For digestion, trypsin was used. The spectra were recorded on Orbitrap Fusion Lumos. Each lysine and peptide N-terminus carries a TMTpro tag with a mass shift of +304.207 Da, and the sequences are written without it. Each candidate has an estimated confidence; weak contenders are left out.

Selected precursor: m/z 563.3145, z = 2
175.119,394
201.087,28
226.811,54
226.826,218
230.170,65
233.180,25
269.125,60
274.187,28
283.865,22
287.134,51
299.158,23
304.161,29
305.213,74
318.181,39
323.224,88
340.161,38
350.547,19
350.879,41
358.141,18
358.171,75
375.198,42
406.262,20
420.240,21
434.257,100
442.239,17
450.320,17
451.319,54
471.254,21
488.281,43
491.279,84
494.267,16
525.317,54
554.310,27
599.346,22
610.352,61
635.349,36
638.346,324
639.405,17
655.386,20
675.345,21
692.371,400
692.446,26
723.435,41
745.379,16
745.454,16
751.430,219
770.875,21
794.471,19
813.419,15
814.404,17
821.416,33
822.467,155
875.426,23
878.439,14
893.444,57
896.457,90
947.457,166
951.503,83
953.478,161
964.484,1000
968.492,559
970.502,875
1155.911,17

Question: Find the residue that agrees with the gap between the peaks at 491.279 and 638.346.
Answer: Measured gap 147.067 versus residue mass 147.068: a match to phenylalanine (F).

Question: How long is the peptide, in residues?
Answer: Length: 7 residues.

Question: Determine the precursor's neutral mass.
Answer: Using (m/z − 1.00728) × 2, the mass is 1124.614 Da.

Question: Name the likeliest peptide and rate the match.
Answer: EGFLAER
Reliability: 99%

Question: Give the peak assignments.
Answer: 175.119 y1, 287.134 y2-NH3, 304.161 y2, 305.213 cleaved tag, 318.181 y5++, 358.171 y3-NH3, 375.198 y3, 406.262 a1, 434.257 b1, 471.254 y4-NH3, 488.281 y4, 491.279 b2, 554.310 precursor-H2O++, 610.352 a3, 635.349 y5, 638.346 b3, 675.345 y6-NH3, 692.371 y6, 723.435 a4, 751.430 b4, 794.471 a5, 822.467 b5, 951.503 b6